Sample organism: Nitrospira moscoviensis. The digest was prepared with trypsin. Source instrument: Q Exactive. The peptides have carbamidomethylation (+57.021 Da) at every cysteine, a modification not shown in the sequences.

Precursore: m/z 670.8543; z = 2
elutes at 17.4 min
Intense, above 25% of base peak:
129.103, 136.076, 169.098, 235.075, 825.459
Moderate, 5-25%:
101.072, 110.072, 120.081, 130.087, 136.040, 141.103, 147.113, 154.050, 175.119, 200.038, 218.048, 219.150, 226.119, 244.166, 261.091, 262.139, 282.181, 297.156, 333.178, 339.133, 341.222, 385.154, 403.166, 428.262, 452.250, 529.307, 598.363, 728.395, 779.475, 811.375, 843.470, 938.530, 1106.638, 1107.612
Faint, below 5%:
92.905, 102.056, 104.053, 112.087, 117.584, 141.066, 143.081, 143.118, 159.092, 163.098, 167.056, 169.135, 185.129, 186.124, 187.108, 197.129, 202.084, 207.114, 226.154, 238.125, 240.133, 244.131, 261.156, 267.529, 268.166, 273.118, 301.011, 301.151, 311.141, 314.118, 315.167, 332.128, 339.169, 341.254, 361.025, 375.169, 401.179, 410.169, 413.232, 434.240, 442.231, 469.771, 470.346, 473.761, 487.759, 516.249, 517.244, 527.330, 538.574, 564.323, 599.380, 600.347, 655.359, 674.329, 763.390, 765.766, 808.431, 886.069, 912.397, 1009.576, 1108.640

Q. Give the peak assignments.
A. 104.053 -> M immonium, 112.087 -> R-17 immonium, 175.119 -> y(1), 226.119 -> PGA internal, 235.075 -> b(2), 240.133 -> AAP internal, 268.166 -> LPG internal, 282.181 -> PAL internal, 297.156 -> PGAA internal, 314.118 -> b(3)-18, 332.128 -> b(3), 339.169 -> b(4)-64, 375.169 -> a(4), 385.154 -> b(4)-18, 403.166 -> b(4), 413.232 -> y(9)(2+), 452.250 -> b(5)-64, 469.771 -> y(10)(2+), 516.249 -> b(5), 529.307 -> y(5), 600.347 -> y(6), 728.395 -> y(8), 808.431 -> y(9)-17, 825.459 -> y(9), 938.530 -> y(10), 1009.576 -> y(11), 1106.638 -> y(12)

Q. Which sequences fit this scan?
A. SM(+15.99)PALPGAAPAVSR (very high, 99%)

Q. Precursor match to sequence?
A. Theoretical m/z = 670.8532, thus error = +1.7 ppm.